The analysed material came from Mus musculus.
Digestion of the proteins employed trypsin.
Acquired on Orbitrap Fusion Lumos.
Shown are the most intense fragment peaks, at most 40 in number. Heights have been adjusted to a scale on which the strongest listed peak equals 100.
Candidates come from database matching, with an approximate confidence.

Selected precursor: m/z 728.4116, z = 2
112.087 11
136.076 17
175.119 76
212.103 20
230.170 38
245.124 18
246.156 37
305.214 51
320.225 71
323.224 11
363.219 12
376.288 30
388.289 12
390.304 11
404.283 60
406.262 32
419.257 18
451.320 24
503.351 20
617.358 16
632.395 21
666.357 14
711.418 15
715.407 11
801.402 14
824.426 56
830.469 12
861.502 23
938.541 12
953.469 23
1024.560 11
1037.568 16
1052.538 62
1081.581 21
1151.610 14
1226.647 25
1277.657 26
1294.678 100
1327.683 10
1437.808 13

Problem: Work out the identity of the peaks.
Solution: y(1)+ at 175.119, y(10)+ at 1052.538, b(1)+ at 404.283, y(8)+ at 824.426, cleaved tag at 305.214, a(1)+ at 376.288, y(9)+ at 953.469, b(6)+ at 861.502, b(3)+ at 632.395, b(8)+ at 1081.581, b(2)+ at 503.351, y(2)-NH3+ at 245.124, Imm-Y at 136.076, y(6)+ at 666.357, Imm-R-NH3 at 112.087, b(7)+ at 1024.560

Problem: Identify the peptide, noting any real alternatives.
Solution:
1. [TMTpro]-VVEGTAYGLSR (prob. 0.99)

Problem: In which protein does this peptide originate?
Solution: Platelet-derived growth factor receptor alpha (Pdgfra, P26618), residues 607 to 617.

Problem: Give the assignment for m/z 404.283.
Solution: m/z 404.283 is due to b(1)+, that is, the first residue (V), charge 1+.